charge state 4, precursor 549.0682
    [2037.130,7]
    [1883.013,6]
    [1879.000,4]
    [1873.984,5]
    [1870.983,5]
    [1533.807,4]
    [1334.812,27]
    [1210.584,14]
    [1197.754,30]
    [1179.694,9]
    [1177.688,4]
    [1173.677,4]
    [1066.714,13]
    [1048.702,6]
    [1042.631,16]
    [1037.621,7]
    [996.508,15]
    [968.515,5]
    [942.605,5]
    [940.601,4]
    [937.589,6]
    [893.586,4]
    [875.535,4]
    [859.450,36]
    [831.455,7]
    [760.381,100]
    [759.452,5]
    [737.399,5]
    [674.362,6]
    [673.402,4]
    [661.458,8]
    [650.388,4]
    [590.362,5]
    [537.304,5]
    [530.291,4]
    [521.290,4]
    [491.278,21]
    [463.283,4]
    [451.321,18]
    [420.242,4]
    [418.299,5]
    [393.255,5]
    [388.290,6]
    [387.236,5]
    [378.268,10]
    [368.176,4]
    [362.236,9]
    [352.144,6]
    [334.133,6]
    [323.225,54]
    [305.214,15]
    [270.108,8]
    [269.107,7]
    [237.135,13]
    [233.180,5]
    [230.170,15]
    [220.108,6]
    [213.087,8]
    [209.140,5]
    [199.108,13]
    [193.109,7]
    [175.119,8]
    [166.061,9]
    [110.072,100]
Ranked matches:
1. (+304.21)-VENDPHFIIYLPK(+304.21), 85%
Calculated monoisotopic mass: 2192.2491 Da
Assignments:
- Imm-H, 110.072
- cleaved tag, 305.214
- y1, 451.321
- internal FIIY, 537.304
- y3, 661.458
- a5, 831.455
- b5, 859.450
- a6, 968.515
- b6, 996.508
- y7, 1197.754
- y8, 1334.812

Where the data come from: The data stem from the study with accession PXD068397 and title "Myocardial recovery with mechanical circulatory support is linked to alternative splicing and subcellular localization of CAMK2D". Sample from Homo sapiens. The proteins were cleaved with trypsin. The mass spectrometer was Q Exactive HF-X. Fragment m/z values are singly charged equivalents where a charge could be assigned, and as recorded otherwise.